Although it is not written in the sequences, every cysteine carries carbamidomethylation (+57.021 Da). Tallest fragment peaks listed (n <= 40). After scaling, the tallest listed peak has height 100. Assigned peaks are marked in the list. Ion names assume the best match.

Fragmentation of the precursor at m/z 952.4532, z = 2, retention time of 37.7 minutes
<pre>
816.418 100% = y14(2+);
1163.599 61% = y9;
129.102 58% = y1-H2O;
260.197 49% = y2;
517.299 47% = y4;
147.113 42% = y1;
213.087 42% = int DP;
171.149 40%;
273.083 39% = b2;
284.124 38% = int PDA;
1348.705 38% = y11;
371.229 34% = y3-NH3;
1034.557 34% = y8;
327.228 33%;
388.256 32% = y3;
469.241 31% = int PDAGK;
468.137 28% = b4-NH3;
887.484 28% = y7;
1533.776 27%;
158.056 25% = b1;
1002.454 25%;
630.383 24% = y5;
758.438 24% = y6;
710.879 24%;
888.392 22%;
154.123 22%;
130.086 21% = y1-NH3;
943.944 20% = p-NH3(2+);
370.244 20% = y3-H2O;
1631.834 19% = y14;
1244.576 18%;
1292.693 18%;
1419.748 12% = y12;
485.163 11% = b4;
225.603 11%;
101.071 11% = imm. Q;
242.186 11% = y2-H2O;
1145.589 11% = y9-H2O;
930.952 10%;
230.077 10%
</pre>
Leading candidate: [Carbamyl]-NDPDAGKEFEQIEQLK - 90%
PTMs: carbamylation on the N-terminus
Theoretical neutral mass: 1902.8959 Da
Mass error: -2.1 ppm
Bond coverage: 13 of 15
Source protein: Embigin (Emb, P21995)
Protein positions: 293-308
Precursor neutral mass: 1902.892 Da
Order not fixed by the main ion series: P3-D4, G6-K7

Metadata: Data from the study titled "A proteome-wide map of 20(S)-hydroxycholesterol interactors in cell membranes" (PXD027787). The origin of the sample is Mus musculus. The sample: strain: NIH3T3; material: cell lysate; extract: biotinylated 20(S)-hydroxycholesterol probe pulldown. The enzyme used for digestion was trypsin. The spectra were recorded with HCD fragmentation.